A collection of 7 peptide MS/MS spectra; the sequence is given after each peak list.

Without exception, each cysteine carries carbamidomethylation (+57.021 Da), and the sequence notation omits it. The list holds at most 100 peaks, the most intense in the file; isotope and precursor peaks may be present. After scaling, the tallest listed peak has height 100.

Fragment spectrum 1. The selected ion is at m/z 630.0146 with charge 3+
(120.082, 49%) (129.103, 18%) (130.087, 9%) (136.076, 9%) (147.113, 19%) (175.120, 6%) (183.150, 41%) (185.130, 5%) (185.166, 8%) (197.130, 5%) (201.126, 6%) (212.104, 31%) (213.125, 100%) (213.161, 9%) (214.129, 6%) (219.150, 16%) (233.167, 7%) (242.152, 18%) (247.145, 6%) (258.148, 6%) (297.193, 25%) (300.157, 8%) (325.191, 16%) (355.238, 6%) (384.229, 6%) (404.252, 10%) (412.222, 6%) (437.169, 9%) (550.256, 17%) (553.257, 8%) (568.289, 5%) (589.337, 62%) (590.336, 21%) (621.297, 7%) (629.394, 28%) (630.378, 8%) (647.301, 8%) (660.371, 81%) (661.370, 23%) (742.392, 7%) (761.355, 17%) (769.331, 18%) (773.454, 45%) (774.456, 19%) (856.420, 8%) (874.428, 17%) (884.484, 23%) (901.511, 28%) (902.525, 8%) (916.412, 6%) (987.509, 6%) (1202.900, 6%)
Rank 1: GGPISYADIIQLAGQSAVK
Estimated confidence: very strong
Could also be: -
Monoisotopic mass: 1887.0102 Da
Measured neutral mass: 1887.022 Da
Marked peaks: 129.103: y1-H2O; 130.087: y1-NH3; 136.076: imm. Y; 147.113: y1; 185.130: LA internal; 201.126: IS internal; 212.104: b3; 242.152: IQ internal; 258.148: y5-NH3++; 297.193: a4; 300.157: ADI internal; 325.191: b4; 355.238: IIQ internal; 384.229: a5; 404.252: y4; 412.222: b5; 437.169: SYAD internal; 589.337: y6; 590.336: y6 isotope; 660.371: y7; 661.370: y7 isotope; 761.355: b8; 773.454: y8; 774.456: y8 isotope; 856.420: b9-H2O; 874.428: b9; 884.484: y9-NH3; 901.511: y9; 987.509: b10

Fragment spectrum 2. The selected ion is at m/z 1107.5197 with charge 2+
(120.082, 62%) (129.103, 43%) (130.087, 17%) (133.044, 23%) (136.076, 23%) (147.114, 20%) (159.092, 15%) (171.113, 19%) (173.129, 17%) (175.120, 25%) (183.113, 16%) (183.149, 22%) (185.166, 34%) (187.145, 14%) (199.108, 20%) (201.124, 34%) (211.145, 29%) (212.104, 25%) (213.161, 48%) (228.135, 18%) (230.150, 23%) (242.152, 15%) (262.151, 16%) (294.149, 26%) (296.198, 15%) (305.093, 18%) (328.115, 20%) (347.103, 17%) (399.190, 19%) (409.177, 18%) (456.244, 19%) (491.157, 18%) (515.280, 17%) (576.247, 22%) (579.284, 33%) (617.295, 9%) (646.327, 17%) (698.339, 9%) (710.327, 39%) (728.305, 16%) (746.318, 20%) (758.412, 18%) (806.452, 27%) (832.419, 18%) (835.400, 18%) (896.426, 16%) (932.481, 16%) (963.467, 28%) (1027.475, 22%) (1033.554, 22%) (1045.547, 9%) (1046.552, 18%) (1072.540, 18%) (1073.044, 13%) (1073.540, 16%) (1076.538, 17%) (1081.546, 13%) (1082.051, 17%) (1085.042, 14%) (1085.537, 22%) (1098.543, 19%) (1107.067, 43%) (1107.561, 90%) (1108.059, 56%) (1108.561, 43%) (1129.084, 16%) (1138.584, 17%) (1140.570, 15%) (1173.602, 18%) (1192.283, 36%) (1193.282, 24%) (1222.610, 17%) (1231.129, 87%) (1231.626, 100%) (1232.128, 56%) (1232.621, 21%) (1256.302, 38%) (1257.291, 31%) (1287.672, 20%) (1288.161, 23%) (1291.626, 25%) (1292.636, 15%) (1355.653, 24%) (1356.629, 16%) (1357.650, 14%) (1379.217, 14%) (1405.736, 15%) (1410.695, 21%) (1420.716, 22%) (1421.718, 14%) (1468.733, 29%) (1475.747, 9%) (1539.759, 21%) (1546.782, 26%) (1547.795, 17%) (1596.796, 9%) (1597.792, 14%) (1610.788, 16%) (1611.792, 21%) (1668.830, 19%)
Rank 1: SGCEGIAAINTIMSVMGIDM(ox)K
Estimated confidence: very strong
Could also be: -
Monoisotopic mass: 2213.0200 Da
Measured neutral mass: 2213.025 Da
Marked peaks: 129.103: y1-H2O; 130.087: y1-NH3; 133.044: imm. C(cam); 147.114: y1; 230.150: y2-CH4SO; 294.149: y2; 305.093: b3; 409.177: y3; 491.157: b5; 579.284: y5; 646.327: y6-CH4SO; 710.327: y6; 728.305: b8-H2O; 746.318: b8; 896.426: y8; 963.467: y9-CH4SO; 1027.475: y9; 1140.570: y10; 1355.653: y12; 1468.733: y13; 1539.759: y14; 1610.788: y15; 1611.792: y15 isotope

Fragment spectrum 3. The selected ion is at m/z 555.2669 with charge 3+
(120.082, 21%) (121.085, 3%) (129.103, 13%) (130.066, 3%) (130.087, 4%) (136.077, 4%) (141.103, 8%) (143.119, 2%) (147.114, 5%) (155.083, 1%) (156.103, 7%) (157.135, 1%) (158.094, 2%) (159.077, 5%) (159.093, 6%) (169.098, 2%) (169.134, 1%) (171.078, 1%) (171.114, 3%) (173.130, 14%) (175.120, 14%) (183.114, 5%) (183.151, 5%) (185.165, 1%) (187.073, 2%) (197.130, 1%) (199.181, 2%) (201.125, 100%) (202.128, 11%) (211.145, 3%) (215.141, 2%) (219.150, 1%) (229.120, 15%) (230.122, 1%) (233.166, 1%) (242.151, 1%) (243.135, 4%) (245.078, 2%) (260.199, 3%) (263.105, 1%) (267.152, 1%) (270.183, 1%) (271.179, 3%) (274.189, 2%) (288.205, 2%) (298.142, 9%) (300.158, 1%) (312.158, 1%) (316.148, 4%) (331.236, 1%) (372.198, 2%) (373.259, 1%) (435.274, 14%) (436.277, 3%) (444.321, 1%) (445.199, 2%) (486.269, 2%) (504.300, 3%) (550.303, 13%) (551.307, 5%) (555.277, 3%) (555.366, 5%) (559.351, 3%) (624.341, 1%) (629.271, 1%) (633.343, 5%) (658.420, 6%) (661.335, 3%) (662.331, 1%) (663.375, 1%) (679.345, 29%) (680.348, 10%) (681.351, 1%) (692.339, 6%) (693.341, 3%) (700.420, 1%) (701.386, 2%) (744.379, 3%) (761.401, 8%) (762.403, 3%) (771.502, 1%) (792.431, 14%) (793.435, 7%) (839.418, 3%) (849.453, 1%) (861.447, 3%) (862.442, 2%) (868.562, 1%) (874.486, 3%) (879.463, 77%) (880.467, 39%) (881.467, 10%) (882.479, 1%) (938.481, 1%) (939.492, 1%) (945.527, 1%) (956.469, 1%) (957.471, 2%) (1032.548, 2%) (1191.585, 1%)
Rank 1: DASDGWSAIQEMVVR
Estimated confidence: strong
Could also be: -
Monoisotopic mass: 1662.7672 Da
Measured neutral mass: 1662.779 Da
Marked peaks: 158.094: y1-NH3; 159.077: a2; 159.093: imm. W; 175.120: y1; 187.073: b2; 274.189: y2; 372.198: y6-H2O++; 373.259: y3; 504.300: y4; 633.343: y5; 744.379: y6-NH3; 761.401: y6; 762.403: y6 isotope; 874.486: y7; 945.527: y8; 1032.548: y9

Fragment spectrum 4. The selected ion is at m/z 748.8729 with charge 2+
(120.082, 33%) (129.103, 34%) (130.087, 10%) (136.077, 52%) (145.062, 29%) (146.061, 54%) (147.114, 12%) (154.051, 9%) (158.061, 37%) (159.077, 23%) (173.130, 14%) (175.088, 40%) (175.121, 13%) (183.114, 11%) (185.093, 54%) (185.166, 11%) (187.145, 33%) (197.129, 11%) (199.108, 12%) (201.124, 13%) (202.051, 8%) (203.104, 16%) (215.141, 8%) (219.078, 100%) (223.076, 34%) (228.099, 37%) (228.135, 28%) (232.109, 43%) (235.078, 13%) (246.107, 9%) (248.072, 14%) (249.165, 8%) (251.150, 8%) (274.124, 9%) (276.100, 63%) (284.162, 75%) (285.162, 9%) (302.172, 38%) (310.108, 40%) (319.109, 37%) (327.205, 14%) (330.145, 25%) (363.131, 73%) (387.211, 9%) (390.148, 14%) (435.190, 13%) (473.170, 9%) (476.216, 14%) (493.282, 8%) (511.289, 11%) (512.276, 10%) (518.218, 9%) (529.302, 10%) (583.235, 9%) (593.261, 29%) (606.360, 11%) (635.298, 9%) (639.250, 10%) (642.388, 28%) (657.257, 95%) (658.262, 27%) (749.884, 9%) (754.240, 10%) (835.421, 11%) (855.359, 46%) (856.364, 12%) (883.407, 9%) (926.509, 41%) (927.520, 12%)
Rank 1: TTVINLPTPSYSM(ox)G
Estimated confidence: very strong
Could also be: -
Monoisotopic mass: 1495.7228 Da
Measured neutral mass: 1495.731 Da
Marked peaks: 136.077: imm. Y; 159.077: y2-CH4SO; 185.093: b2-H2O; 203.104: b2; 223.076: y2; 284.162: b3-H2O; 302.172: b3; 310.108: y3; 327.205: VIN internal; 435.190: PSYS internal; 473.170: y4; 511.289: b5-H2O; 512.276: b5-NH3; 529.302: b5; 593.261: y6-CH4SO; 639.250: y6-H2O; 642.388: b6; 657.257: y6; 658.262: y6 isotope; 855.359: y8; 856.364: y8 isotope

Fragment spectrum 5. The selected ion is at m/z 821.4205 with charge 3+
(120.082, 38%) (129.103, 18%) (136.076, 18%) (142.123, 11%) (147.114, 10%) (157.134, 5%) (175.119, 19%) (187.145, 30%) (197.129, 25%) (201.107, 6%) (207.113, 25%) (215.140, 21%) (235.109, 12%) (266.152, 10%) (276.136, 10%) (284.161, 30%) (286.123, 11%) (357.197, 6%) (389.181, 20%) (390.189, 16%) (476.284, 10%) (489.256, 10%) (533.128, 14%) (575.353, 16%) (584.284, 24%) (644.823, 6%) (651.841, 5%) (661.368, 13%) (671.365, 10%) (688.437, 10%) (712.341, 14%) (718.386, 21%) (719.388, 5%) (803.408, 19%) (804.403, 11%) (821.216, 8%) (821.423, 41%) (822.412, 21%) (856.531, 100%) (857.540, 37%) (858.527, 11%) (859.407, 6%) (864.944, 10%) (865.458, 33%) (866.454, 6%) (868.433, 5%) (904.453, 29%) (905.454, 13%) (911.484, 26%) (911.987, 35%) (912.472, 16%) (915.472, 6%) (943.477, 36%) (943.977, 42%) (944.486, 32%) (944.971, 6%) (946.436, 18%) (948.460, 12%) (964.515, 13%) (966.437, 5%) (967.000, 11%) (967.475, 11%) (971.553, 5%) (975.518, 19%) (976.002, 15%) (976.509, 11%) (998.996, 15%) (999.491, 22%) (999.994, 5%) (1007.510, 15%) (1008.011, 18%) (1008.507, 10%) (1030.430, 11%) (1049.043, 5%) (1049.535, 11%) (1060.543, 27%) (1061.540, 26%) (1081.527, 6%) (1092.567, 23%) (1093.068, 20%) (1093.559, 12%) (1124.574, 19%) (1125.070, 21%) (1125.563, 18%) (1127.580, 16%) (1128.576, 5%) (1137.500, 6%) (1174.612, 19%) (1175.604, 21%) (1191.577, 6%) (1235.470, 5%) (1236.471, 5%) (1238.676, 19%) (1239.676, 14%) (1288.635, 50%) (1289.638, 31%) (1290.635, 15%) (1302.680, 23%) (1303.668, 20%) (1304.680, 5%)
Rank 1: ITSFQGTGRPDPSM(ox)DPALVTSLR
Estimated confidence: very strong
Could also be: -
Monoisotopic mass: 2461.2271 Da
Measured neutral mass: 2461.240 Da
Marked peaks: 120.082: imm. F; 175.119: y1; 187.145: a2; 197.129: b2-H2O; 215.140: b2; 284.161: b3-H2O; 476.284: y4; 575.353: y5; 651.841: y12++; 688.437: y6; 821.423: precursor+++; 856.531: y8; 857.540: y8 isotope; 911.484: y18-CH4SO++; 911.987: y18-CH4SO++ isotope; 943.477: y18++; 943.977: y18++ isotope; 944.486: y18++ 2nd isotope; 971.553: y9; 998.996: y19-NH3++; 999.491: y19-NH3++ isotope; 999.994: y19-NH3++ 2nd isotope; 1007.510: y19++; 1008.011: y19++ isotope; 1008.507: y19++ 2nd isotope; 1124.574: y21++; 1125.070: y21++ isotope; 1125.563: y21++ 2nd isotope; 1238.676: y12-CH4SO; 1239.676: y12-CH4SO isotope; 1302.680: y12

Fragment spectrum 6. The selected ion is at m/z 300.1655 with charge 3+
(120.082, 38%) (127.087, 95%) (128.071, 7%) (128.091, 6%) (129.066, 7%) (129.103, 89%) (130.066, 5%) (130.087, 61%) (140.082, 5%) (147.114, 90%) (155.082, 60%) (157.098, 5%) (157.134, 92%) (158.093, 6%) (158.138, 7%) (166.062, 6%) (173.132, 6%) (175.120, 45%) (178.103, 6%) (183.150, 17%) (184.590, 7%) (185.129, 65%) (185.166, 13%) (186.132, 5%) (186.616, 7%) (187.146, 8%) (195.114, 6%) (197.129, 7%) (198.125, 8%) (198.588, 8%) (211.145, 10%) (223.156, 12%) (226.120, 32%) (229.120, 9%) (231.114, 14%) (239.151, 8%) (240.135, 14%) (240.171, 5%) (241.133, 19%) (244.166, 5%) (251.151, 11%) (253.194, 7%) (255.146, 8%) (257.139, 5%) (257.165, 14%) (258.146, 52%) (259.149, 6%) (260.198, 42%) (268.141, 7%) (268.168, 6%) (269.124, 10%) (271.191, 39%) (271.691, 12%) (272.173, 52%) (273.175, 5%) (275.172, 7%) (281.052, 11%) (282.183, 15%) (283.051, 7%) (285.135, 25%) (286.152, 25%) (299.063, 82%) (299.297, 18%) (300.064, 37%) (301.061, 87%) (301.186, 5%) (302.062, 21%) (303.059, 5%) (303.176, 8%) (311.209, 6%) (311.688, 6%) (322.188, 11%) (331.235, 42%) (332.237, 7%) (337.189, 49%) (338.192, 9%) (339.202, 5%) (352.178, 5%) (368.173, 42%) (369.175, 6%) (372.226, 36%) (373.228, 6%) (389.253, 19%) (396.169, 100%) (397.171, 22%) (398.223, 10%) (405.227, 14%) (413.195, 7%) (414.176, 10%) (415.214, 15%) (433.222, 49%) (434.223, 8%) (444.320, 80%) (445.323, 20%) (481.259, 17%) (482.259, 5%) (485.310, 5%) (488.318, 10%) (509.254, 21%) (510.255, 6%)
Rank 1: EFHIPQK
Estimated confidence: very strong
Could also be: -
Monoisotopic mass: 897.4709 Da
Measured neutral mass: 897.475 Da
Marked peaks: 120.082: imm. F; 129.103: y1-H2O; 130.087: y1-NH3; 147.114: y1; 178.103: y3-NH3++; 186.616: y3++; 198.588: b3-H2O++; 258.146: y2-NH3; 259.149: y2-NH3 isotope; 275.172: y2; 303.176: y5-NH3++; 311.688: y5++; 339.202: IPQ internal; 372.226: y3; 373.228: y3 isotope; 396.169: b3-H2O; 397.171: b3-H2O isotope; 398.223: FHI internal; 414.176: b3; 485.310: y4; 509.254: b4-H2O; 510.255: b4-H2O isotope

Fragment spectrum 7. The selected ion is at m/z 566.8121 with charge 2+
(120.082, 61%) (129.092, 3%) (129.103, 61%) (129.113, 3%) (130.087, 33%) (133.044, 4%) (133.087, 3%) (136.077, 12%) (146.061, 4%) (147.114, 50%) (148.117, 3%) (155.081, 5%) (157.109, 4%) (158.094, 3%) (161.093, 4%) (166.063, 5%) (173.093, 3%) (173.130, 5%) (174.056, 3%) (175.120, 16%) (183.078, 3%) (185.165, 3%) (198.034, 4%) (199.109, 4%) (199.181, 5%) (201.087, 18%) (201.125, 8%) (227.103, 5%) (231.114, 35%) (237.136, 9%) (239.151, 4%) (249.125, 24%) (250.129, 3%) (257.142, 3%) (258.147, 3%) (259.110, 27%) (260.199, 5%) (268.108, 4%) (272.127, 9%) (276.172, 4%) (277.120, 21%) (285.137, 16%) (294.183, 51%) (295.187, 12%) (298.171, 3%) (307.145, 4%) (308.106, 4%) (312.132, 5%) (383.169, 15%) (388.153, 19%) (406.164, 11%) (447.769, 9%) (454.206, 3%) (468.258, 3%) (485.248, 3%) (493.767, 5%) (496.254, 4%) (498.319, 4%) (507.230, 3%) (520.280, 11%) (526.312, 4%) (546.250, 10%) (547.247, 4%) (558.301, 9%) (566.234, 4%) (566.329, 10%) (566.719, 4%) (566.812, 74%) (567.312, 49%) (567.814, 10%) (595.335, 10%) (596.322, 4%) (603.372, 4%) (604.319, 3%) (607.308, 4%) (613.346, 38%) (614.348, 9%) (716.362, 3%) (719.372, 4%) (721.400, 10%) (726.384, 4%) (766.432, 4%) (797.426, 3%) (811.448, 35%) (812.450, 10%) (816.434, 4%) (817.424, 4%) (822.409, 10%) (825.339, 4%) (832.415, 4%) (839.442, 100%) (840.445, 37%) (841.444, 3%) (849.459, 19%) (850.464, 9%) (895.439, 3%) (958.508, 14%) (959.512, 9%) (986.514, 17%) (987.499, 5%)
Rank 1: RQQLSPEFK
Estimated confidence: very strong
Could also be: -
Monoisotopic mass: 1131.6037 Da
Measured neutral mass: 1131.610 Da
Marked peaks: 120.082: imm. F; 129.103: y1-H2O; 129.113: a1; 130.087: y1-NH3; 147.114: y1; 148.117: y1 isotope; 173.130: LS-CO internal; 199.109: PE-CO internal; 201.125: LS internal; 227.103: PE internal; 249.125: EF-CO internal; 250.129: EF-CO internal isotope; 259.110: EF-H2O internal; 276.172: y2-H2O; 277.120: EF internal; 294.183: y2; 295.187: y2 isotope; 298.171: b5-H2O++; 485.248: b8-NH3++; 498.319: a4; 520.280: y4; 526.312: b4; 558.301: precursor-NH3++; 566.812: precursor++; 567.312: precursor++ isotope; 567.814: precursor++ 2nd isotope; 595.335: b5-H2O; 596.322: b5-NH3; 607.308: y5; 613.346: b5; 614.348: b5 isotope; 811.448: a7; 812.450: a7 isotope; 822.409: b7-NH3; 839.442: b7; 840.445: b7 isotope; 841.444: b7 2nd isotope; 958.508: y8-H2O; 959.512: y8-H2O isotope; 986.514: b8

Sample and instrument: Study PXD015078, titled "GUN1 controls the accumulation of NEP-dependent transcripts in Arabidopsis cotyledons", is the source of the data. The sample comes from Arabidopsis thaliana. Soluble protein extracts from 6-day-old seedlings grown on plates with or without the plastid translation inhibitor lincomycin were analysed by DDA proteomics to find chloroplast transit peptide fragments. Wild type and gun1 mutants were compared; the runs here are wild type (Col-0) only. Digestion of the proteins employed trypsin. Mass spectrometer used: Q Exactive.